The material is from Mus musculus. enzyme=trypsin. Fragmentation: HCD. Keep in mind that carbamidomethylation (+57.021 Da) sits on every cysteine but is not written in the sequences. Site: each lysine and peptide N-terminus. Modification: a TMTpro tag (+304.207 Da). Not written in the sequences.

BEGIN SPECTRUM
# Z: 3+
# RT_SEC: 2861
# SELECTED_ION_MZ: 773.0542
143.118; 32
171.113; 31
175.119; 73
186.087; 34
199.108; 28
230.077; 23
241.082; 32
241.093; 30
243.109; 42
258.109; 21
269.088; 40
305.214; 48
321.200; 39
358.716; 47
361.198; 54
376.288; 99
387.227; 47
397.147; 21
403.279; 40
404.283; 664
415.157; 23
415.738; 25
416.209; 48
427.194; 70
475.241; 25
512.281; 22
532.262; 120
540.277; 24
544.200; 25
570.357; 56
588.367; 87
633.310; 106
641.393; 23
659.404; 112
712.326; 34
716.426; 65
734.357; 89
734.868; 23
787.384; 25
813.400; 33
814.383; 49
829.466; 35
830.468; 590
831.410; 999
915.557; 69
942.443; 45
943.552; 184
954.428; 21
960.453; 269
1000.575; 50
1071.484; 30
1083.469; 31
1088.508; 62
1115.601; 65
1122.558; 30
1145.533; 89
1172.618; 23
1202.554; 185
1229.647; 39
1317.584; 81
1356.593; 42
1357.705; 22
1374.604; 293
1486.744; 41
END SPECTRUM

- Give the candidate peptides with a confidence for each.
  VPSAGGGIGDGGQEPTTGNWR - 99%

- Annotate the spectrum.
  175.12: y1
361.20: y2
475.24: y3
532.26: y4
633.31: y5
734.36: y6
831.41: y7
416.21: y7^2+
960.45: y8
1088.51: y9
1145.53: y10
1202.55: y11
1317.58: y12
1374.60: y13
404.28: b1
588.37: b3
659.40: b4
716.43: b5
830.47: b7
943.55: b8
1000.58: b9
1115.60: b10
1172.62: b11
1229.65: b12
1357.71: b13
1486.74: b14
813.40: y7-H2O
814.38: y7-NH3
942.44: y8-H2O
1071.48: y9-NH3
1356.59: y13-H2O
570.36: b3-H2O
641.39: b4-H2O
376.29: a1
915.56: a8
143.12: internal GI-CO
171.11: internal GI
186.09: internal GQ
199.11: internal PT
230.08: internal GDG
243.11: internal GGQ
258.11: internal QE
427.19: internal PSAGGG
305.21: cleaved tag

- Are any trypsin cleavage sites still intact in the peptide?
  Zero missed sites.